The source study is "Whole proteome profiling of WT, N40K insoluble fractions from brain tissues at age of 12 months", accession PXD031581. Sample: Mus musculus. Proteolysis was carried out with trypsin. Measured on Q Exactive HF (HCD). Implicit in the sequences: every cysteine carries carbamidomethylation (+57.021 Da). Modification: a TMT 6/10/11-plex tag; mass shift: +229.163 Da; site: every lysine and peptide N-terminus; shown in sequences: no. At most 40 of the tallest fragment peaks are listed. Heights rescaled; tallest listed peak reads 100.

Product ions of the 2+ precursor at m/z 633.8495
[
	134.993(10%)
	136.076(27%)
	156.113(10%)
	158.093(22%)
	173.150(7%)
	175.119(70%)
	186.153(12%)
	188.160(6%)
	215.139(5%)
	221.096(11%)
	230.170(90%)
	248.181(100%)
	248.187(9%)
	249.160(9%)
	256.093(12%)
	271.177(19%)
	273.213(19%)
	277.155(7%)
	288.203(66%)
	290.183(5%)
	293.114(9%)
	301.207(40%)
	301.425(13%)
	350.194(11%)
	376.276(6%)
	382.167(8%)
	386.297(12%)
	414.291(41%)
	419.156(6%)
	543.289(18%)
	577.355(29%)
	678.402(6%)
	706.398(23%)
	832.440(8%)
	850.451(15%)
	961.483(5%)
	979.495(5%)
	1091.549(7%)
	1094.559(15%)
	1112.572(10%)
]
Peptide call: AIYGTDELR
ID confidence: firm
Other contenders: n/a
Chemical formula: C53[13C]4H92N13[15N]O18; Matched intensity: 60%; Protein's organism: Mus musculus; Measured neutral mass: 1265.684 Da; Residues whose order the peaks leave open: G4-D6
Fragment matches:
[
	134.993(10%) (?)
	136.076(27%) (immonium Y)
	156.113(10%) (?)
	158.093(22%) (y1-17)
	173.150(7%) (?)
	175.119(70%) (y1)
	186.153(12%) (?)
	188.160(6%) (?)
	215.139(5%) (?)
	221.096(11%) (?)
	230.170(90%) (cleaved tag)
	248.181(100%) (?)
	248.187(9%) (?)
	249.160(9%) (IY-28 internal)
	256.093(12%) (?)
	271.177(19%) (y2-17)
	273.213(19%) (a1)
	277.155(7%) (IY internal)
	288.203(66%) (y2)
	290.183(5%) (?)
	293.114(9%) (?)
	301.207(40%) (b1)
	301.425(13%) (?)
	350.194(11%) (?)
	376.276(6%) (?)
	382.167(8%) (?)
	386.297(12%) (a2)
	414.291(41%) (b2)
	419.156(6%) (?)
	543.289(18%) (?)
	577.355(29%) (b3)
	678.402(6%) (?)
	706.398(23%) (?)
	832.440(8%) (b6-18)
	850.451(15%) (b6)
	961.483(5%) (b7-18)
	979.495(5%) (b7)
	1091.549(7%) (?)
	1094.559(15%) (?)
	1112.572(10%) (?)
]